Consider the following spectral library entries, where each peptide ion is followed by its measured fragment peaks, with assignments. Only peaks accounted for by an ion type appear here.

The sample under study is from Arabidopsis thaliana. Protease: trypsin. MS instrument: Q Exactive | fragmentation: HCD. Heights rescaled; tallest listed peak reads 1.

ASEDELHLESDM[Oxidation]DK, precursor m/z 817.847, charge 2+
129.102 0.655 (y1-H2O)
130.085 0.177 (y1-NH3)
147.112 0.407 (y1)
159.075 0.148 (b2)
245.075 0.176 (int(ED))
262.140 0.225 (y2)
345.174 0.145 (y3-CH4SO)
403.143 0.179 (b4)
409.174 0.318 (y3)
495.712 0.219 (y8 2+)
532.185 0.277 (b5)
547.234 0.176 (b10-H2O 2+)
611.232 0.413 (y5)
645.266 0.178 (b6)
674.281 0.150 (y11 2+)
676.273 0.205 (y6-CH4SO)
740.273 0.393 (y6)
754.336 0.273 (a7)
782.330 0.590 (b7)
785.846 1.000 (prec-CH4SO 2+)
789.363 0.302 (y7-CH4SO)
808.841 0.357 (prec-H2O 2+)
853.358 0.627 (y7)
895.410 0.326 (b8)
926.420 0.385 (y8-CH4SO)
990.415 0.773 (y8)
1024.454 0.261 (b9)
1039.496 0.161 (y9-CH4SO)
1103.499 0.246 (y9)
1226.507 0.177 (b11)
Certainty: 99%

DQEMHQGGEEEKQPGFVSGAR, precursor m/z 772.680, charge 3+
175.118 0.052 (y1)
244.092 0.108 (b2)
373.135 0.124 (b3)
390.208 0.096 (y4)
395.713 0.133 (y8 2+)
450.739 0.091 (y9-H2O 2+)
489.276 0.077 (y5)
636.344 0.648 (y6)
641.238 0.059 (b5)
693.366 0.092 (y7)
754.804 0.078 (b13-H2O 2+)
755.304 0.095 (b13-NH3 2+)
763.808 0.156 (b13 2+)
767.005 0.064 (prec-NH3 3+)
769.290 0.066 (b6)
774.379 0.062 (y15 2+)
790.418 1.000 (y8)
829.894 0.064 (y16-NH3 2+)
906.925 0.064 (y17 2+)
918.474 0.153 (y9)
972.454 0.054 (y18 2+)
1012.374 0.065 (b9)
1141.424 0.062 (b10)
1270.465 0.147 (b11)
1398.562 0.077 (b12)
Certainty: 99%

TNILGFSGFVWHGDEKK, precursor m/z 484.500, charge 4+
147.113 0.627 (y1)
159.092 0.243 (Imm-W)
177.102 0.573 (int(GF-CO))
200.139 0.256 (int(NI-CO))
205.097 0.264 (int(GF))
216.098 1.000 (b2)
228.134 0.136 (int(NI))
274.118 0.236 (int(GFS-H2O))
275.208 0.431 (y2)
292.128 0.440 (int(GFS))
324.144 0.170 (int(WH))
329.182 0.378 (b3)
357.181 0.192 (y6 2+)
386.243 0.131 (y3-H2O)
404.250 0.272 (y3)
450.222 0.517 (y7 2+)
471.291 0.189 (a5)
481.275 0.149 (b5-H2O)
482.260 0.177 (b5-NH3)
499.287 0.425 (b5)
499.756 0.446 (y8 2+)
573.291 0.315 (y9 2+)
576.299 0.538 (y5)
601.802 0.522 (y10 2+)
629.326 0.141 (b6-NH3)
645.318 0.514 (y11 2+)
713.356 0.724 (y6)
899.436 0.571 (y7)
998.500 0.164 (y8)
Certainty: 99%